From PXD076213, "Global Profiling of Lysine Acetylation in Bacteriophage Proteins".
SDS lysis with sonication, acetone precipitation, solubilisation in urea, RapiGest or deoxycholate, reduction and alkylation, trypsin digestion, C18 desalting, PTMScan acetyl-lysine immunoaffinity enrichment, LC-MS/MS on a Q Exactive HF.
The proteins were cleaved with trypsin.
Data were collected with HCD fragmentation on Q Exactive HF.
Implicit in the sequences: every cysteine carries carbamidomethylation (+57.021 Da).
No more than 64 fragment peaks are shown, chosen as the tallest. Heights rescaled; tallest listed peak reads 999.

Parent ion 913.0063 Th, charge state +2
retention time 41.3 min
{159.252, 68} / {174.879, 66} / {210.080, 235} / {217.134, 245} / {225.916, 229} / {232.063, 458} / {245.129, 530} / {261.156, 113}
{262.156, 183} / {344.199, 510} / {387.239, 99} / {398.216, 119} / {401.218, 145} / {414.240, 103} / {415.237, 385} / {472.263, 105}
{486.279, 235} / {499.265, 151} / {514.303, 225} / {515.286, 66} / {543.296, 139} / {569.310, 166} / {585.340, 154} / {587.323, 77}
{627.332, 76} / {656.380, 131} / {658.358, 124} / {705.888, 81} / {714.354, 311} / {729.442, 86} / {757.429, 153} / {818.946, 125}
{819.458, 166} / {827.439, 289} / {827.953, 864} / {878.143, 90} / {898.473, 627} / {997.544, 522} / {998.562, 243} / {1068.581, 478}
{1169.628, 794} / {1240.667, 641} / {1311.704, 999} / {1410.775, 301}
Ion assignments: 1311.704 is y13 | 827.953 is y16²⁺ | 1169.628 is y11 | 1240.667 is y12 | 898.473 is y8 | 245.129 is internal PF | 997.544 is y9 | 344.199 is internal PFV | 1068.581 is y10 | 415.237 is b4 | 714.354 is y6 | 1410.775 is y14 | 827.439 is y7 | 217.134 is internal PF-CO | 998.562 is b11 | 514.303 is b5 | 585.340 is b6 | 757.429 is b8 | 499.265 is y4 | 656.380 is b7 | 818.946 is y16-H2O²⁺ | 398.216 is y3 | 261.156 is y2 | 387.239 is a4 | 705.888 is y14²⁺ | 587.323 is internal PFVAAT
Putative peptide: GIPFVAATAVALSQTHNK
P(correct): 99%
Modifications: none
Chemical formula: C82H133N23O24
Theoretical neutral mass: 1823.9894 Da
Precursor error: +4.7 ppm
Share of listed intensity explained: 77%
Bonds covered: 13 of 17
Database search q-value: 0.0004
Precursor neutral mass: 1823.998 Da